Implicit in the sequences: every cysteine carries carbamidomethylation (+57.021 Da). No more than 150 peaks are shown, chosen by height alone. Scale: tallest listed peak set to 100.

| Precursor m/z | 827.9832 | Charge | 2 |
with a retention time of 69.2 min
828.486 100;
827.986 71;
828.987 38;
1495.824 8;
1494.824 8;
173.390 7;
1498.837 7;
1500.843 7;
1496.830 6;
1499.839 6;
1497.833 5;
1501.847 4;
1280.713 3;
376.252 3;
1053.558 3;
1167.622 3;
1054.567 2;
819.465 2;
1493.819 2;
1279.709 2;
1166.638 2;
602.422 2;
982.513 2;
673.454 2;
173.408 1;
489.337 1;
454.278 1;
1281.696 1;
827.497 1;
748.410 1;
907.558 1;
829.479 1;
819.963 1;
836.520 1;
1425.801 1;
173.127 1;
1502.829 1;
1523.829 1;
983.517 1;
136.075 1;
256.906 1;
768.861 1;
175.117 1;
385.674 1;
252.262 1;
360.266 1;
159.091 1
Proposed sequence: not identified

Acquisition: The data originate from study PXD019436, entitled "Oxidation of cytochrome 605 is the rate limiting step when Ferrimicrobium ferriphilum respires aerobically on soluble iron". The biological source of the sample is Ferrimicrobium acidiphilum DSM 19497. Sample details: run type: fraction series; strain: DSM 19497; material: cells; fraction: basic reverse phase fraction 01. Peptides were produced with trypsin as the protease. Instrument = Orbitrap Fusion; fragmentation = HCD.